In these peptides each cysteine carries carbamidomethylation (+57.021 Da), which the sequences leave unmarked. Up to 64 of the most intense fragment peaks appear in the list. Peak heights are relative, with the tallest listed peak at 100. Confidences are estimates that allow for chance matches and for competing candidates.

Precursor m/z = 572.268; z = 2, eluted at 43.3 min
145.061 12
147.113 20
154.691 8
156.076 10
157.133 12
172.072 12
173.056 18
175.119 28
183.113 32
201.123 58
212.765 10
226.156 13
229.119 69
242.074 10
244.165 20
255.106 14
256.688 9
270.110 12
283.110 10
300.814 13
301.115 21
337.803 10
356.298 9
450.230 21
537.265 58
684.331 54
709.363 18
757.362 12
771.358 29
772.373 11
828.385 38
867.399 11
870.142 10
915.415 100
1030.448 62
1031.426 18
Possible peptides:
1) LDSGSFSSTSR - 0.99
Mods: none
Elemental formula: C46H74N14O20
Explained intensity: 61%
Protein match: Protein transport protein sec16 (Sec16a, A0A8I5ZTA3)
Species: Rattus norvegicus
Precursor neutral mass: 1142.521 Da
Assignments: 145.061 = int SG; 175.119 = y1; 201.123 = a2; 229.119 = b2; 450.230 = y4; 537.265 = y5; 684.331 = y6; 771.358 = y7; 828.385 = y8; 915.415 = y9; 1030.448 = y10

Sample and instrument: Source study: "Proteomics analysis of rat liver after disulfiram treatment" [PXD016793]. Sample source (organism): Rattus norvegicus. Enzymatic digestion was performed using trypsin. For these measurements the instrument was Q Exactive and fragmentation was done by HCD.